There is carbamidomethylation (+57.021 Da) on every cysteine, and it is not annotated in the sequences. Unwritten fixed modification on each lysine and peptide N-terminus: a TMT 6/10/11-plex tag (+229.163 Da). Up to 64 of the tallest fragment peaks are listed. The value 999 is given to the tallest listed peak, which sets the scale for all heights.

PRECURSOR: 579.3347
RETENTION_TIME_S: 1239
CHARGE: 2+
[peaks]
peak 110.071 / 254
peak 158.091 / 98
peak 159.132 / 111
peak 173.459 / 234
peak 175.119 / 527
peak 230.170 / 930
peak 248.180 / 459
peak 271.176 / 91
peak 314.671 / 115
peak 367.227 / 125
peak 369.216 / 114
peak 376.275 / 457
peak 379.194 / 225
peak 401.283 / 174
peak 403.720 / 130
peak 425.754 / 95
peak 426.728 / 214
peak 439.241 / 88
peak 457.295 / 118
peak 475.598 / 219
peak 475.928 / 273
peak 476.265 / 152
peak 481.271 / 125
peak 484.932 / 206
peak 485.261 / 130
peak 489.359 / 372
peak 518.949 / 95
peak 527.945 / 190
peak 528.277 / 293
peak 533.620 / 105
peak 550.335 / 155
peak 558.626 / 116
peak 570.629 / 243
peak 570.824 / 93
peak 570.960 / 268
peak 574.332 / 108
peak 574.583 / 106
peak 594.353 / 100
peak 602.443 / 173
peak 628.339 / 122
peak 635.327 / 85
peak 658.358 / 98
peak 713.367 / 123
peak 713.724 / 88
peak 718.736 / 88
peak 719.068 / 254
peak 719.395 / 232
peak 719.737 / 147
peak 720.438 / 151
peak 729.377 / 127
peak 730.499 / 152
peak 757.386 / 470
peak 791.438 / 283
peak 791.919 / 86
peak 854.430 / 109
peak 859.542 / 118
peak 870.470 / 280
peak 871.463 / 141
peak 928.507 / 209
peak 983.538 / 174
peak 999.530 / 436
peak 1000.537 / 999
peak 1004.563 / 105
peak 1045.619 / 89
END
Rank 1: HNFELLR (confidence 99%)
Modified residues: only the fixed ones
Elemental formula: C50[13C]4H85N14[15N]O13
Mass error: -0.6 ppm
Matched intensity: 32%
Observed mass: 1156.655 Da
Fragment ions:
ion	m/z
imm H	110.071
y1-NH3+	158.091
y1+	175.119
intact tag	230.170
y2-NH3+	271.176
b1+	367.227
b4++	379.194
y3+	401.283
b5-H2O++	426.728
b2+	481.271
prec-NH3++	570.824
b3+	628.339
b4+	757.386
y6+	791.438
b5+	870.470
b6+	983.538

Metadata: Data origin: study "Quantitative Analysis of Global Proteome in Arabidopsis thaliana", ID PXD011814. Derived from Arabidopsis thaliana. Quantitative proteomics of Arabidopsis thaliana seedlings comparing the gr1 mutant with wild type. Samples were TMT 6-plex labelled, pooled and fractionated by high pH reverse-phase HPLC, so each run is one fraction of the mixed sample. Sample details: material: seedling. Proteolytic enzyme: trypsin. The mass spectrometer used was Q Exactive, with HCD as the fragmentation method.